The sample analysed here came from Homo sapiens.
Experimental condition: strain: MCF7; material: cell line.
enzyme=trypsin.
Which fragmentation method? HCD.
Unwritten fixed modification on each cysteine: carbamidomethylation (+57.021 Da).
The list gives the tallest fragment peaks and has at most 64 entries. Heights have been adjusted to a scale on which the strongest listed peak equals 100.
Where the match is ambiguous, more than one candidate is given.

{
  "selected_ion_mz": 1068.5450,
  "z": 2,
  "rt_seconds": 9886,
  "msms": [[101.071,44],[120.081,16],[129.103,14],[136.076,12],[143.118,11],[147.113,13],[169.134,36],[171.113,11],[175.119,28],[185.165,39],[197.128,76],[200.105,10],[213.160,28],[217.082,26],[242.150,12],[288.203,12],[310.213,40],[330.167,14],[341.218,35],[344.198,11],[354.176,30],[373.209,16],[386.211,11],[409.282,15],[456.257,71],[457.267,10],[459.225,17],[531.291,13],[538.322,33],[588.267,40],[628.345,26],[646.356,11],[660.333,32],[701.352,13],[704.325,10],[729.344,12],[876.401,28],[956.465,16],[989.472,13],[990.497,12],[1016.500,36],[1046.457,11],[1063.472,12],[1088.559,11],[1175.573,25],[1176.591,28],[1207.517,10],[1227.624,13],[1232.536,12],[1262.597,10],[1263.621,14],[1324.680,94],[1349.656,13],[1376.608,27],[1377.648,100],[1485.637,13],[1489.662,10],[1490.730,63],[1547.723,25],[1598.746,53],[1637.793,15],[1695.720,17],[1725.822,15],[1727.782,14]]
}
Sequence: VLQASFLN[Deamidated]SSVLTDEELNR
Confidence: 99%
Calculated mass: 2135.0746 Da
Precursor mass error: +0.4 ppm
Explained intensity: 35%
Taxon: Homo sapiens
Order not fixed by the main ion series: V1-L2, A4-S5, T13-D14, E16-N18
Annotated peaks: 101.071 -> immonium Q | 120.081 -> immonium F | 175.119 -> y1 | 185.165 -> a2 | 213.160 -> b2 | 330.167 -> internal-LTD | 341.218 -> b3 | 531.291 -> y4 | 628.345 -> b6-H2O | 646.356 -> b6 | 660.333 -> y5 | 876.401 -> y7 | 989.472 -> y8 | 1088.559 -> y9 | 1175.573 -> y10 | 1262.597 -> y11 | 1377.648 -> y12 | 1490.730 -> y13 | 1637.793 -> y14